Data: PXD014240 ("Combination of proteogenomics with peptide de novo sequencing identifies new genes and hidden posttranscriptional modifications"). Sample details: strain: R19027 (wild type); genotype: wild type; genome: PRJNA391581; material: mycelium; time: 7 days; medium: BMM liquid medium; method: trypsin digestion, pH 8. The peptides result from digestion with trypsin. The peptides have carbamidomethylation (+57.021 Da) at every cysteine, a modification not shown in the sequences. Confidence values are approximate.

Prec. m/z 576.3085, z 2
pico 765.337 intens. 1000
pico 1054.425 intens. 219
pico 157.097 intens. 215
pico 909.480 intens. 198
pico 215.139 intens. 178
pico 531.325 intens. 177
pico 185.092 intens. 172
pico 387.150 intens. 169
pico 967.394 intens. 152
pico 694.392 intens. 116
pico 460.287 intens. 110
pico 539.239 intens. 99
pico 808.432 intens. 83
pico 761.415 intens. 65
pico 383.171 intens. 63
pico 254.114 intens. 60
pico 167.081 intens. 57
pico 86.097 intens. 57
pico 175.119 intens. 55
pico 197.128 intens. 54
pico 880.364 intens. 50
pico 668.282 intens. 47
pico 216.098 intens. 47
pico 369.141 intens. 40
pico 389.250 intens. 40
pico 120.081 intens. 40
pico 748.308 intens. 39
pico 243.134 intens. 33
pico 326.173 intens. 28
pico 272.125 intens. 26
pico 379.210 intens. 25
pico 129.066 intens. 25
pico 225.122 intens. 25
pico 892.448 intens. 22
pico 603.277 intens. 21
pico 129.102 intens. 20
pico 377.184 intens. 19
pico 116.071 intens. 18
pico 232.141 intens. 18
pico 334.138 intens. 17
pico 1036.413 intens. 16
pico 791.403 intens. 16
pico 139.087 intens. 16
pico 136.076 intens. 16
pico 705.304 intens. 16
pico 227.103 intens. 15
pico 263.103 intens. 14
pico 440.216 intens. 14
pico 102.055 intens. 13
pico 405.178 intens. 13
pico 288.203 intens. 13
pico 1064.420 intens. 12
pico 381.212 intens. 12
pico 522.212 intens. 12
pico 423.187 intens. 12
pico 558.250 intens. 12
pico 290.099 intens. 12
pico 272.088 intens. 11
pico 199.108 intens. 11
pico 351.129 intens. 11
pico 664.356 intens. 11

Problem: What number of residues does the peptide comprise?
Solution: Residue count: 10.

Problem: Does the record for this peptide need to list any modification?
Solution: None.

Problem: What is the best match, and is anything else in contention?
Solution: EITNYAATIR
Certainty: 0.99

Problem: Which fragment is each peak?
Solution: y1 at 175.119; y2 at 288.203; y3 at 389.250; y4 at 460.287; y5 at 531.325; y6 at 694.392; y7 at 808.432; y8 at 909.480; b2 at 243.134; y7-NH3 at 791.403; y8-NH3 at 892.448; b2-H2O at 225.122; b3-H2O at 326.173; b4-H2O at 440.216; b5-H2O at 603.277; a1 at 102.055; a2 at 215.139; imm. L/I at 86.097; imm. Y at 136.076

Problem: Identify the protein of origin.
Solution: Methyltransferase (SMACR_09788, A0A8S8ZBT3), residues 341 to 350.

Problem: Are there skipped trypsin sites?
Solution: No, none.

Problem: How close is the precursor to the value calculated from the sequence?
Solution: Expected m/z 576.3064; deviation +3.7 ppm.

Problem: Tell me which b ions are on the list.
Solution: b2.